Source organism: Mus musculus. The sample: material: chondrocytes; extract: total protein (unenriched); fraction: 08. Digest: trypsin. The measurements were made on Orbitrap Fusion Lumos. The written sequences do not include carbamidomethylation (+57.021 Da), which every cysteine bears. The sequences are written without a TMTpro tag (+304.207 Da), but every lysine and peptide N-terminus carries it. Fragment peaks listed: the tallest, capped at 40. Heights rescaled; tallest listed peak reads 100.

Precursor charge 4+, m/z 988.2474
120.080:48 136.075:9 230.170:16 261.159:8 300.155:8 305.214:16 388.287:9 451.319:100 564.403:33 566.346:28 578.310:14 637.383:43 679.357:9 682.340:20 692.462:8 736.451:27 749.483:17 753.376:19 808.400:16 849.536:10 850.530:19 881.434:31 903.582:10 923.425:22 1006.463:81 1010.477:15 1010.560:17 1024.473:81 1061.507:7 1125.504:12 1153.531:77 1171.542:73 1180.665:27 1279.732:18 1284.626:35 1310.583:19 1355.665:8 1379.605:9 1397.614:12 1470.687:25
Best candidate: M[Oxidation]TEAQEDGQSTSELIGQFGVGFYSAFLVADK - very likely, 90%
PTMs: oxidation on M1; Formula: C163[13C]14H271N37[15N]4O58S; Calculated mass: 3948.9588 Da; Bond coverage: 12 of 30; Protein: Endoplasmin (Hsp90b1, P08113); Location: 178-208; Organism: Mus musculus; Order not fixed by the main ion series: M1-E3, G8-Q9, T11-F26
Fragment ions: 451.319 [y1], 120.080 [imm(F)], 637.383 [y3], 881.434 [b5], 566.346 [y2], 736.451 [y4], 682.340 [b3], 1310.583 [b9], 753.376 [b4], 305.214 [tag ion], 1010.477 [b6], 1125.504 [b7], 1397.614 [b10], 849.536 [y5], 136.075 [imm(Y)], 1379.605 [b10-H2O], 1061.507 [b7-CH4SO]